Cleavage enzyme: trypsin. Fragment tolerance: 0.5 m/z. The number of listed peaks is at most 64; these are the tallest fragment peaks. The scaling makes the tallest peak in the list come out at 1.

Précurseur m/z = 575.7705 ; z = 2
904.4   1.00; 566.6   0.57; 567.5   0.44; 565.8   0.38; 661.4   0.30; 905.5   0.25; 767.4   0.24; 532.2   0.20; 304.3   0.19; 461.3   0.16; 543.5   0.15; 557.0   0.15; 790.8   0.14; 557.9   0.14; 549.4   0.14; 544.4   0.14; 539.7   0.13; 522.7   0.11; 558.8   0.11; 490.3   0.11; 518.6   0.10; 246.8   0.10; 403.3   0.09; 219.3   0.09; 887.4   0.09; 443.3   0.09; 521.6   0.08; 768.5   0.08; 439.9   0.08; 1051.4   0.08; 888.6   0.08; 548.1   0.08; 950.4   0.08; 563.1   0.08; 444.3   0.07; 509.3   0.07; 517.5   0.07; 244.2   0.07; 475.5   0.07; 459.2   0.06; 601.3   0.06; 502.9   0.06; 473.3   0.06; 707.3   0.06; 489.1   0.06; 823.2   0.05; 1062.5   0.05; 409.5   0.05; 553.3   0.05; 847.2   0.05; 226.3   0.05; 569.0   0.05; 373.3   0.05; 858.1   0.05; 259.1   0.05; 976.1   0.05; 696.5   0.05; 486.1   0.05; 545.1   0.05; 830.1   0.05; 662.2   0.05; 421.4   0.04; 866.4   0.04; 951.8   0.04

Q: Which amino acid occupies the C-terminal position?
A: The residue is arginine (R).

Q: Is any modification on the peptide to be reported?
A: No modifications to list.

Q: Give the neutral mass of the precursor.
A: With 1.00728 as the proton mass, (m/z − 1.00728) × 2 = 1149.526 Da.

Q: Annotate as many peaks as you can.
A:
- 304.3: y2
- 403.3: y3
- 532.2: y4
- 661.4: y5
- 904.4: y7
- 490.3: b4
- 847.2: b7
- 887.4: y7-NH3
- 473.3: b4-NH3
- 601.3: b5-H2O
- 219.3: a2
- 566.6: parent-H2O(2+)
- 662.2: y5 M+1
- 905.5: y7 M+1

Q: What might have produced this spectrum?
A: VFNEEEVER
Probability correct: 0.99
Other contenders: none found

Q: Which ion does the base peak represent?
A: For m/z 904.4, the assignment is y7: the last 7 residues (NEEEVER), charge 1+.

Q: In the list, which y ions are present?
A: y2, y3, y4, y5 and y7.

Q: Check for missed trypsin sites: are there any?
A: No.

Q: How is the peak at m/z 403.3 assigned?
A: Peak m/z 403.3 -> y3: the last 3 residues (VER), charge 1+.